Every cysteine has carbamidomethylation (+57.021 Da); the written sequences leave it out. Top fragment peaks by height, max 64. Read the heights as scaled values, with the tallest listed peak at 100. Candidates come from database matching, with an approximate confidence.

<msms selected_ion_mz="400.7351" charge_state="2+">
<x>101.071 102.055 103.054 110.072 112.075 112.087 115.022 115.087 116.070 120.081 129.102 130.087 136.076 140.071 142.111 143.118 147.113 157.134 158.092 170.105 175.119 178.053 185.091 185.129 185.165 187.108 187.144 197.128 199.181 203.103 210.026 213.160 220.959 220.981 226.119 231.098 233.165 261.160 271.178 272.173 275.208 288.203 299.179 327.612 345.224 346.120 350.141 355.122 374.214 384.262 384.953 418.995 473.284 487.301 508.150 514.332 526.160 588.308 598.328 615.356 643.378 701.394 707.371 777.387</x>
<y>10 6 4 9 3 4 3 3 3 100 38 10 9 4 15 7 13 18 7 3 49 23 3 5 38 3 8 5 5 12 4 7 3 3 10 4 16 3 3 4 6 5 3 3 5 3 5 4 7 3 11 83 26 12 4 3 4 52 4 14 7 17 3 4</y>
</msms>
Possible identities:
1) VLDQGLR [99%]
Elemental formula: C34H61N11O11
Calculated monoisotopic mass: 799.4552 Da
Backbone bonds with an ion: 6 of 6
Observed mass: 799.456 Da
Order not fixed by the main ion series: none
Fragment matches: 101.071 Imm-Q | 112.087 Imm-R-NH3 | 158.092 y1-NH3 | 175.119 y1 | 185.165 a2 | 213.160 b2 | 271.178 y2-NH3 | 288.203 y2 | 345.224 y3 | 473.284 y4 | 588.308 y5 | 701.394 y6

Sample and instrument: enzyme=trypsin. Spectra from Orbitrap Fusion. These are deconvoluted peaks, so an ion of higher charge, the precursor included, can appear at its 1+ m/z.